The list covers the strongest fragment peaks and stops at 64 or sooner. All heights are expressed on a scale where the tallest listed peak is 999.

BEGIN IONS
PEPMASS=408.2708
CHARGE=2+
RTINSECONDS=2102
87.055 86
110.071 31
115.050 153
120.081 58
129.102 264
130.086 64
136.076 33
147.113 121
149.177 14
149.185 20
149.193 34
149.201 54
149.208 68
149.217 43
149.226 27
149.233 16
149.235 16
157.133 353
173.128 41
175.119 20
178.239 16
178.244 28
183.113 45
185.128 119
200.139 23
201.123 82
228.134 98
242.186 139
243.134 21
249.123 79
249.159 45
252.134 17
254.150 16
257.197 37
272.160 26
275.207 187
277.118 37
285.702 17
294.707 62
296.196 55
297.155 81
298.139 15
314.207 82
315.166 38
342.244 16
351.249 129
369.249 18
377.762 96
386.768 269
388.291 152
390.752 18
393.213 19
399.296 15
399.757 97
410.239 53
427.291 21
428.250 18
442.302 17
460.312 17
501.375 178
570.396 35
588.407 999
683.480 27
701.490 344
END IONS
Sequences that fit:
1. [Carbamyl]-ALSLLKK	75%
2. none of these	25%
Neutral mass: 814.527 Da
Interpreted peaks: 87.055 = a1; 115.050 = b1; 129.102 = y1-H2O; 130.086 = y1-NH3; 147.113 = y1; 173.128 = LS-CO internal; 183.113 = LS-H2O internal; 200.139 = a2; 201.123 = LS internal; 228.134 = b2; 242.186 = LK internal; 257.197 = y2-H2O; 275.207 = y2; 285.702 = y5-H2O^2+; 294.707 = y5^2+; 296.196 = LSL-H2O internal; 297.155 = b3-H2O; 314.207 = LSL internal; 315.166 = b3; 342.244 = y6-H2O^2+; 351.249 = y6^2+; 388.291 = y3; 399.757 = precursor-NH3^2+; 410.239 = b4-H2O; 427.291 = LSLL internal; 428.250 = b4; 442.302 = SLLK internal; 501.375 = y4; 570.396 = y5-H2O; 588.407 = y5; 683.480 = y6-H2O; 701.490 = y6

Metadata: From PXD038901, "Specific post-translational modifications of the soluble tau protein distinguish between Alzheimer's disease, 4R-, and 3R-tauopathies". The sample was taken from Homo sapiens. Protease for the digest: trypsin. Precursors were fragmented using HCD; instrument: Orbitrap Fusion Lumos.